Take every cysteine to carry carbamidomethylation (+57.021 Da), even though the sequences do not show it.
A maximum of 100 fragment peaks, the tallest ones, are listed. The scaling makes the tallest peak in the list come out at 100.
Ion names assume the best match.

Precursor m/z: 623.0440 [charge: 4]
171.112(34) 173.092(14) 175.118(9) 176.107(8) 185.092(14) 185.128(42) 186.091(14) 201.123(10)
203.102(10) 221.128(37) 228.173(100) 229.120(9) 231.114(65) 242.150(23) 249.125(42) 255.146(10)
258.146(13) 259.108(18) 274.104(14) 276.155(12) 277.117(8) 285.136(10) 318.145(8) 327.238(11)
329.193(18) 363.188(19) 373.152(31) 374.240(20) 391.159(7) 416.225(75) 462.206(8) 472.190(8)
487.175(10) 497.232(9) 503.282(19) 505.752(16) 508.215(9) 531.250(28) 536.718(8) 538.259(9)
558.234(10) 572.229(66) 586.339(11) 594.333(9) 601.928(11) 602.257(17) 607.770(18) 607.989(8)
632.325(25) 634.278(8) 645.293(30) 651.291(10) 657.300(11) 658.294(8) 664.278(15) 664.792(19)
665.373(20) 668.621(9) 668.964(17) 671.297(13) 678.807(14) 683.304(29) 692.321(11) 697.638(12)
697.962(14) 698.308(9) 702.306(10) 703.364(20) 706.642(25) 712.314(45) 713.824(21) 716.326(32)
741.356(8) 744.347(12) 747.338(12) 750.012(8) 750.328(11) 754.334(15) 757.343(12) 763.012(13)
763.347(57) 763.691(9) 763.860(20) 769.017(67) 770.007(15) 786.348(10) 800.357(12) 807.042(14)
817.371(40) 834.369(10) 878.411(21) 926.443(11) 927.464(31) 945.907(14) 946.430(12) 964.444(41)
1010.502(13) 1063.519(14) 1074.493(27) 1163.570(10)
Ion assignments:
y1	175.118
y3	329.193
y4	416.225
y5	531.250
y6	645.293
y7	716.326
y8	817.371
y9	964.444
y10	1063.519
y16+++	601.928
y18+++	683.304
y19+++	712.314
y20+++	750.012
y21+++	769.017
b2	185.128
b3	242.150
b12++	664.278
b13++	713.824
b14++	763.347
y2-NH3	255.146
y7-H2O	698.308
y8-NH3	800.357
y9-H2O	946.430
y14-H2O++	741.356
b16-H2O++	878.411
internal GIS	258.146
y16+++ M+1	602.257
Peptide: ALGISPFHEHAEVVFTANDSGPR + a calcium ion in place of two protons (+37.947 Da) (site open) [0.90]
Precursor neutral mass: 2488.147 Da

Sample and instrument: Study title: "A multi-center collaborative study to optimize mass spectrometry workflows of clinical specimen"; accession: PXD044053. Organism: Homo sapiens. Pooled plasma or CSF digested with lab-specific protocols (in-gel, in-solution, SP3, PreOmics kits; trypsin or LysC-trypsin), iRT peptides spiked; nano/micro-flow LC on Orbitrap (Exploris, Q Exactive HF/HF-X) or timsTOF, DDA and DIA, ten replicates per setup. Cleavage enzyme: trypsin. The spectra were recorded with HCD fragmentation.